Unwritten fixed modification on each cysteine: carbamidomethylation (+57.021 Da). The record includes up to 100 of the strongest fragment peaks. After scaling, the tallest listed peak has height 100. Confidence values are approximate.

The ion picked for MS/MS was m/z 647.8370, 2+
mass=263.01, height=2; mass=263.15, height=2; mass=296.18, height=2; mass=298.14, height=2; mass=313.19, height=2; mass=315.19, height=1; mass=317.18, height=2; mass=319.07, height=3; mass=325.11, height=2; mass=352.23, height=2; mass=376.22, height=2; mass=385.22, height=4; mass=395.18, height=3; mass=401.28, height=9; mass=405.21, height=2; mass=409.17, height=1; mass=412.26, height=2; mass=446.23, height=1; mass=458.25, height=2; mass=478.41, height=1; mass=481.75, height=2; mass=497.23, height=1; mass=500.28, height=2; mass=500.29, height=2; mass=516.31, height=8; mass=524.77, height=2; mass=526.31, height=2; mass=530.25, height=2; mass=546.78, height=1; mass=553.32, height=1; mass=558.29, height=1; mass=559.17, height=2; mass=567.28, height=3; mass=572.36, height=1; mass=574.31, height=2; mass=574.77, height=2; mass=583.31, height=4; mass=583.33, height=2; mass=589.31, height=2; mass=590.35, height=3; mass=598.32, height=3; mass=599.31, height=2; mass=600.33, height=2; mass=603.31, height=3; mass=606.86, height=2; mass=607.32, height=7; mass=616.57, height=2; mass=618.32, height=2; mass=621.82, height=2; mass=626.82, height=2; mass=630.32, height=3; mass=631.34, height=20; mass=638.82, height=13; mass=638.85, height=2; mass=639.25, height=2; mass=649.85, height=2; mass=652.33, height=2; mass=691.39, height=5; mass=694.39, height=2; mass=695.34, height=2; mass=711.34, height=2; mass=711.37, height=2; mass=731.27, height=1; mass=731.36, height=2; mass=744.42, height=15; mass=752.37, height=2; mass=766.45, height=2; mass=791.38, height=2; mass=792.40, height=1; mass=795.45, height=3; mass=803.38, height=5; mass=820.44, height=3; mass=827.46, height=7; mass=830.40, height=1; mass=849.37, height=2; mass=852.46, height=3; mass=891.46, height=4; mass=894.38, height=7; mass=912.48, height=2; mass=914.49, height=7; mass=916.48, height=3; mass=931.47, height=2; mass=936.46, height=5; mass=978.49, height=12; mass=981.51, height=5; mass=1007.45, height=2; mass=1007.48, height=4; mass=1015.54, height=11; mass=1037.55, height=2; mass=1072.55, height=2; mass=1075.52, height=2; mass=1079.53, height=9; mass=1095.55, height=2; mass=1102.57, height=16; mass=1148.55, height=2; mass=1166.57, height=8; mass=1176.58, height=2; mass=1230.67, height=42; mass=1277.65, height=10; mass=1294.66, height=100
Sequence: KSTSM[Oxidation]LDDILR (0.99)
Molecular formula: C53H95N15O20S
Mass error: -0.3 ppm
Intensity explained: 53%
Bond coverage: 9 of 10
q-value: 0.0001
Neutral mass: 1293.659 Da
Ion assignments:
- 317.18: b3
- 401.28: y3
- 446.23: y7++
- 516.31: y4
- 574.77: y10-H2O++
- 600.33: b6-CH4SO
- 631.34: y5
- 638.82: precursor-H2O++
- 744.42: y6
- 827.46: y7-CH4SO
- 891.46: y7
- 894.38: b8
- 914.49: y8-CH4SO
- 978.49: y8
- 1007.48: b9
- 1015.54: y9-CH4SO
- 1079.53: y9
- 1102.57: y10-CH4SO
- 1148.55: y10-H2O
- 1166.57: y10
- 1294.66: precursor

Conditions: For digestion, trypsin was used. Source instrument: timsTOF Pro.